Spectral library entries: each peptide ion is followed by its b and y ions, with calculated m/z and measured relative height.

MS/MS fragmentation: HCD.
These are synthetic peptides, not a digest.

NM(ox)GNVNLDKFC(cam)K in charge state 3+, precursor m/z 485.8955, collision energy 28
1) mass=147.113;height=7 y1
2) mass=262.086;height=21 b2
3) mass=291.657;height=7 y4^2
4) mass=307.143;height=8 y2
5) mass=319.107;height=1 b3
6) mass=349.171;height=5 y5^2
7) mass=405.713;height=8 y6^2
8) mass=433.150;height=5 b4
9) mass=454.212;height=20 y3
10) mass=462.734;height=21 y7^2
11) mass=512.268;height=14 y8^2
12) mass=532.218;height=5 b5
13) mass=569.290;height=54 y9^2
14) mass=582.307;height=10 y4
15) mass=597.800;height=100 y10^2
16) mass=646.261;height=4 b6
17) mass=671.318;height=15 y11^2
18) mass=697.334;height=19 y5
19) mass=810.418;height=10 y6
20) mass=924.461;height=13 y7
21) mass=1023.529;height=1 y8

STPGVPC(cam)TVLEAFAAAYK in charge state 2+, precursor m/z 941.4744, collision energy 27
1) mass=147.113;height=1 y1
2) mass=189.087;height=2 b2
3) mass=310.176;height=3 y2
4) mass=343.161;height=10 b4
5) mass=381.213;height=2 y3
6) mass=442.230;height=17 b5
7) mass=452.250;height=1 y4
8) mass=523.287;height=1 y5
9) mass=670.356;height=3 y6
10) mass=672.337;height=1 y12^2
11) mass=699.313;height=1 b7
12) mass=720.863;height=57 y13^2
13) mass=741.393;height=3 y7
14) mass=770.397;height=3 y14^2
15) mass=847.435;height=100 y16^2
16) mass=870.436;height=4 y8
17) mass=897.958;height=2 y17^2
18) mass=899.429;height=1 b9
19) mass=983.520;height=7 y9
20) mass=1082.588;height=3 y10
21) mass=1183.636;height=4 y11
22) mass=1343.666;height=3 y12
23) mass=1440.719;height=93 y13
24) mass=1539.788;height=1 y14
25) mass=1596.809;height=2 y15
26) mass=1693.862;height=2 y16

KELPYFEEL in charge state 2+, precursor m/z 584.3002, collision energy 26
1) mass=132.102;height=55 y1
2) mass=258.145;height=4 b2
3) mass=261.145;height=19 y2
4) mass=371.229;height=74 b3
5) mass=389.710;height=4 b6^2
6) mass=390.187;height=7 y3
7) mass=454.232;height=8 b7^2
8) mass=468.282;height=7 b4
9) mass=518.753;height=4 b8^2
10) mass=631.345;height=54 b5
11) mass=700.319;height=4 y5
12) mass=778.413;height=65 b6
13) mass=797.372;height=56 y6
14) mass=907.456;height=100 b7
15) mass=910.456;height=3 y7
16) mass=1036.499;height=95 b8

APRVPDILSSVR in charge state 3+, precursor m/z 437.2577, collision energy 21
1) mass=169.097;height=1 b2
2) mass=175.119;height=1 y1
3) mass=224.629;height=3 y4^2
4) mass=261.163;height=1 b5^2
5) mass=274.187;height=2 y2
6) mass=281.171;height=12 y5^2
7) mass=318.677;height=12 b6^2
8) mass=337.713;height=2 y6^2
9) mass=361.219;height=31 y3
10) mass=375.219;height=15 b7^2
11) mass=424.267;height=3 b4
12) mass=431.761;height=11 b8^2
13) mass=443.753;height=1 y8^2
14) mass=448.251;height=100 y4
15) mass=475.277;height=2 b9^2
16) mass=561.336;height=38 y5
17) mass=571.338;height=2 y10^2
18) mass=619.864;height=4 y11^2
19) mass=636.346;height=43 b6
20) mass=674.420;height=3 y6
21) mass=749.430;height=61 b7
22) mass=789.446;height=1 y7
23) mass=862.515;height=3 b8

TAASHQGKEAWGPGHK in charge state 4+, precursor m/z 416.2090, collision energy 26
1) mass=147.113;height=10 y1
2) mass=173.092;height=32 b2
3) mass=219.627;height=5 y4^2
4) mass=244.129;height=1 b3
5) mass=248.137;height=7 y5^2
6) mass=284.172;height=2 y2
7) mass=341.177;height=10 y6^2
8) mass=376.696;height=5 y7^2
9) mass=391.201;height=2 b8^2
10) mass=438.246;height=19 y4
11) mass=441.214;height=7 b13^3
12) mass=441.217;height=7 y8^2
13) mass=444.558;height=23 y12^3
14) mass=473.569;height=21 y13^3
15) mass=491.241;height=32 b10^2
16) mass=495.267;height=35 y5
17) mass=497.248;height=100 y14^3
18) mass=520.927;height=58 y15^3
19) mass=533.775;height=14 y10^2
20) mass=597.804;height=6 y11^2
21) mass=666.334;height=10 y12^2
22) mass=681.347;height=23 y6
23) mass=709.850;height=9 y13^2
24) mass=752.384;height=7 y7
25) mass=881.426;height=5 y8

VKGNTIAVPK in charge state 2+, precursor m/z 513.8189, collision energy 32
1) mass=147.113;height=9 y1
2) mass=228.171;height=12 b2
3) mass=244.166;height=100 y2
4) mass=285.192;height=1 b3
5) mass=307.187;height=1 b6^2
6) mass=342.706;height=1 b7^2
7) mass=343.234;height=7 y3
8) mass=399.235;height=2 b4
9) mass=414.271;height=5 y4
10) mass=464.285;height=59 y9^2
11) mass=500.283;height=2 b5
12) mass=527.355;height=2 y5
13) mass=613.367;height=4 b6
14) mass=628.403;height=3 y6
15) mass=684.404;height=23 b7
16) mass=742.446;height=4 y7
17) mass=783.472;height=20 b8
18) mass=799.467;height=66 y8
19) mass=880.525;height=1 b9
20) mass=927.562;height=4 y9

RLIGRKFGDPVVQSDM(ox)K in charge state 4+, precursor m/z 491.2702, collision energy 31
1) mass=147.113;height=7 y1
2) mass=248.607;height=1 y4^2
3) mass=270.192;height=1 b2
4) mass=294.148;height=28 y2
5) mass=298.703;height=1 b5^2
6) mass=312.637;height=4 y5^2
7) mass=348.542;height=14 b9^3
8) mass=362.171;height=9 y6^2
9) mass=362.751;height=1 b6^2
10) mass=380.893;height=45 b10^3
11) mass=409.175;height=7 y3
12) mass=413.916;height=29 b11^3
13) mass=436.285;height=1 b7^2
14) mass=446.938;height=4 b12^3
15) mass=460.231;height=2 y8^2
16) mass=464.796;height=9 b8^2
17) mass=489.625;height=1 b13^3
18) mass=496.207;height=38 y4
19) mass=522.309;height=90 b9^2
20) mass=556.978;height=1 b15^3
21) mass=570.835;height=48 b10^2
22) mass=620.370;height=100 b11^2
23) mass=624.266;height=32 y5
24) mass=669.904;height=16 b12^2
25) mass=723.334;height=28 y6
26) mass=733.933;height=1 b13^2
27) mass=822.403;height=1 y7
28) mass=919.455;height=1 y8

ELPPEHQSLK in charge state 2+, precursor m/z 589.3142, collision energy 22
1) mass=147.113;height=1 y1
2) mass=243.134;height=5 b2
3) mass=340.187;height=1 b3
4) mass=468.251;height=100 y8^2
5) mass=524.793;height=1 y9^2
6) mass=838.442;height=6 y7
7) mass=935.495;height=12 y8

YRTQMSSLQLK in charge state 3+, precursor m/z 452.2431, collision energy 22
1) mass=147.113;height=7 y1
2) mass=260.197;height=25 y2
3) mass=275.143;height=21 b4^2
4) mass=338.205;height=14 y6^2
5) mass=340.663;height=6 b5^2
6) mass=384.179;height=14 b6^2
7) mass=388.255;height=7 y3
8) mass=421.219;height=5 b3
9) mass=501.340;height=23 y4
10) mass=549.278;height=93 b4
11) mass=588.372;height=72 y5
12) mass=675.404;height=100 y6
13) mass=680.318;height=25 b5
14) mass=806.444;height=21 y7